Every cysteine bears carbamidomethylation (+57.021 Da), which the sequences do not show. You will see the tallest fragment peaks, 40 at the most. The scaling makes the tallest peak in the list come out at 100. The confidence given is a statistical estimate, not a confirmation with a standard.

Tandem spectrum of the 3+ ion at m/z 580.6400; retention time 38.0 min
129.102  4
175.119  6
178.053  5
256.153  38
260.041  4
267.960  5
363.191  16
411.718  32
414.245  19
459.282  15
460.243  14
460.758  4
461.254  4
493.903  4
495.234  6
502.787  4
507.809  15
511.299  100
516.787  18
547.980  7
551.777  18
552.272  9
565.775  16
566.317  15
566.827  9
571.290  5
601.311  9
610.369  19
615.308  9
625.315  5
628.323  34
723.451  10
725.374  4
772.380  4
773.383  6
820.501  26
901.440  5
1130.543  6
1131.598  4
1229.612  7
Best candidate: MRKET[Phospho]PPPLVPPAAR (confidence 90%)
Chemical formula: C74H127N22O22PS
Error: +1.6 ppm
Cleavages seen: 8 of 14
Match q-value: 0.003
Protein: Methylosome protein WDR77 (WDR77, Q9BQA1)
Residues: 1-15
Protein's organism: Homo sapiens
Observed mass: 1738.898 Da
Peak identities:
- 511.299: y5
- 256.153: y5(2+)
- 628.323: b5-H3PO4
- 411.718: b7-H3PO4(2+)
- 820.501: y8
- 414.245: y4
- 610.369: y6
- 516.787: b9-H3PO4(2+)
- 565.775: b9(2+)
- 363.191: b6-H3PO4(2+)
- 507.809: y10(2+)
- 566.317: b10-H3PO4(2+)
- 459.282: y9(2+)
- 460.243: b8-H3PO4(2+)
- 723.451: y7
- 615.308: b10(2+)
- 1229.612: b10
- 547.980: prec-H3PO4(3+)
- 175.119: y1
- 1130.543: b9
- 725.374: b6-H3PO4

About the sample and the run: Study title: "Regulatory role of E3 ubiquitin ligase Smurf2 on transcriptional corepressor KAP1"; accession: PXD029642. Derived from Homo sapiens. Sample details: strain: HEK293T; material: cells; genotype: FLAG-KAP1 overexpression. The digestion used trypsin. Setup: Q Exactive, HCD.